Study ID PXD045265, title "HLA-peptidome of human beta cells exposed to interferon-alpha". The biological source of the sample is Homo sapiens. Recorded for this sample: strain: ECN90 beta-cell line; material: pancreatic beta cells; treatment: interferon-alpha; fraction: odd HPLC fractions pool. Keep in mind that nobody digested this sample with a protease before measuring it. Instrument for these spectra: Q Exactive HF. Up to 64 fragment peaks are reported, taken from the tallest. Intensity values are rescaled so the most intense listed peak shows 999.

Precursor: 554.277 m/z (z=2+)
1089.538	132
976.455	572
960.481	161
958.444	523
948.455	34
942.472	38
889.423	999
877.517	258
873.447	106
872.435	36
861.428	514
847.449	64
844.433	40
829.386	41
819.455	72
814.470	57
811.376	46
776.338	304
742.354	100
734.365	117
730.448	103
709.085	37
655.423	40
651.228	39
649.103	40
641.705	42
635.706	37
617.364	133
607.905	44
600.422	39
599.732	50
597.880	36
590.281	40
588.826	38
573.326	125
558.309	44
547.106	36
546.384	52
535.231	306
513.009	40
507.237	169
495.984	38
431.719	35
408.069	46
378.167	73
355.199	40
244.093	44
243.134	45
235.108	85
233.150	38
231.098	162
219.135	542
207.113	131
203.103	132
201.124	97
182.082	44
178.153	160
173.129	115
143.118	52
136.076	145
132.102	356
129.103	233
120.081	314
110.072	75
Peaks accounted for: 889.423: b(8), 976.455: b(9), 219.135: y(2), 958.444: b(9)-H2O, 861.428: a(8), 132.102: y(1), 120.081: Imm-F, 535.231: b(4), 776.338: b(7), 507.237: a(4), 960.481: y(9), 136.076: Imm-Y, 207.113: a(2), 573.326: y(6), 873.447: y(8), 201.124: y(2)-H2O, 235.108: b(2), 110.072: Imm-H, 355.199: internal PSGL, 942.472: y(9)-H2O, 948.455: a(9)
Shortlist:
  FSYHPSGLSL: high, 99%
Mods: none
Formula: C52H74N12O15
Share of listed intensity explained: 65%
Bonds covered: 6 of 9
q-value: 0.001
Protein match: Protein FAM53C (FAM53C, Q9NYF3)
Protein's organism: Homo sapiens
Precursor neutral mass: 1106.539 Da